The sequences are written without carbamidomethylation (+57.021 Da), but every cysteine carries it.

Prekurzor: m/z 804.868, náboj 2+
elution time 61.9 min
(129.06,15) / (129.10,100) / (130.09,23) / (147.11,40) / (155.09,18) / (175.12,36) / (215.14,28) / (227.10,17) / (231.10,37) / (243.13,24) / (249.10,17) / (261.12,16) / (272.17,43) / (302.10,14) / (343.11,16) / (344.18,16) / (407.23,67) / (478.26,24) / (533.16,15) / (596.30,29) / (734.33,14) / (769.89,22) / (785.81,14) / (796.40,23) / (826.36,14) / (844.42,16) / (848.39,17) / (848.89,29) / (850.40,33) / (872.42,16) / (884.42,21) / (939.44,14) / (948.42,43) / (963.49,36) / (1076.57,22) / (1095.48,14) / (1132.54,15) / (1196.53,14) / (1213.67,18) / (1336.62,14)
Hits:
- GDECALLNNSQPYK | 0.90
Theoretical neutral mass: 1607.7250 Da
Intensity explained: 35%
Backbone bonds with an ion: 6 of 13
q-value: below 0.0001
Protein match: Plectin (pleca, A0A671YRC3)
Position in protein: 1015-1028
Taxon: Sparus aurata
Measured neutral mass: 1607.721 Da
Residues whose order the peaks leave open: G1-E3, C4-A5, N8-Q11, P12-Y13
Assigned peaks: 147.11 is y1 +K; 407.23 is y3 +PY; 850.40 is y7; 963.49 is y8 +L; 1076.57 is y9 +L; 302.10 is b3 +GDE; 533.16 is b5 +CA; 129.10 is y1-H2O; 130.09 is y1-NH3

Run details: Source organism: Sparus aurata. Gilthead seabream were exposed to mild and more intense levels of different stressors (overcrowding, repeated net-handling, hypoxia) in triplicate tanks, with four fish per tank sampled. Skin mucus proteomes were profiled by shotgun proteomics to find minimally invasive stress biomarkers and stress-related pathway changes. Experimental condition: material: skin mucus; treatment: hypoxia. enzyme=trypsin. Instrument | Q Exactive.